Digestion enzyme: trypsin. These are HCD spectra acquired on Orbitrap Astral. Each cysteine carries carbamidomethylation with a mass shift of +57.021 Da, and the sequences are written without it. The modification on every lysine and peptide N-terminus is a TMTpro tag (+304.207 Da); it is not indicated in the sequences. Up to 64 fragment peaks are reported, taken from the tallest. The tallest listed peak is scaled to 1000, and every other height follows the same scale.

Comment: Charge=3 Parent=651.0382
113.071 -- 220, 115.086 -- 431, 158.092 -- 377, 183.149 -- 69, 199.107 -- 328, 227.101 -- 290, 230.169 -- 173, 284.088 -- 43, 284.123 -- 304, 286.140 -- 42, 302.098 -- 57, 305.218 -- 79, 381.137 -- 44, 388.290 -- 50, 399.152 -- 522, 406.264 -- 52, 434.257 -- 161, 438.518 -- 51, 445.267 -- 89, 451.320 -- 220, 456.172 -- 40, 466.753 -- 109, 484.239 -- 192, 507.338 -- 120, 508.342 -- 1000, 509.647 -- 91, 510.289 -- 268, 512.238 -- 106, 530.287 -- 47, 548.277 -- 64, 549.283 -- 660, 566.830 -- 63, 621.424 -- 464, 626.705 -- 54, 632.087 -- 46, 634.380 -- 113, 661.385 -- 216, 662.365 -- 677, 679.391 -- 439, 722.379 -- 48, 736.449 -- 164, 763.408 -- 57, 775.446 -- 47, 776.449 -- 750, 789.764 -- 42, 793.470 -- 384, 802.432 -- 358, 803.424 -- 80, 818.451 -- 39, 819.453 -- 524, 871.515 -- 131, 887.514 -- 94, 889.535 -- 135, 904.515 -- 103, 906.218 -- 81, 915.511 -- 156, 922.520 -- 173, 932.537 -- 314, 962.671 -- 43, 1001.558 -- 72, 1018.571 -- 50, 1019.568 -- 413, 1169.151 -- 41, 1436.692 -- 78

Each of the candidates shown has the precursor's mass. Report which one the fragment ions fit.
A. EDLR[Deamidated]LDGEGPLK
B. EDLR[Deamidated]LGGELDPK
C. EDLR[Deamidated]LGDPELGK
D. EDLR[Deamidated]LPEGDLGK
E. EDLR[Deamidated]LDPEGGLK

The answer is EDLR[Deamidated]LPEGDLGK, option D. The matched b and y ions number 9 for A, 9 for B, 12 for C, 15 for D and 10 for E.

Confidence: probable
Assigned peaks:
508.342,y2+
776.449,y5-NH3+
662.365,b3+
549.283,b2+
819.453,b4+
399.152,internal PEGD
621.424,y3+
1019.568,y7+
793.470,y5+
802.432,b4-NH3+
199.107,internal PE-CO
932.537,b5+
284.123,internal PEG
227.101,internal PE
510.289,y7++
451.320,y1+
922.520,y6+
736.449,y4+
434.257,b1+
915.511,b5-NH3+
634.380,a3+
512.238,internal PEGDL
904.515,y6-H2O+
1001.558,y7-H2O+
566.830,y8++
302.098,internal EGD
406.264,a1+
722.379,b10++
284.088,internal EGD-H2O
286.140,internal GDL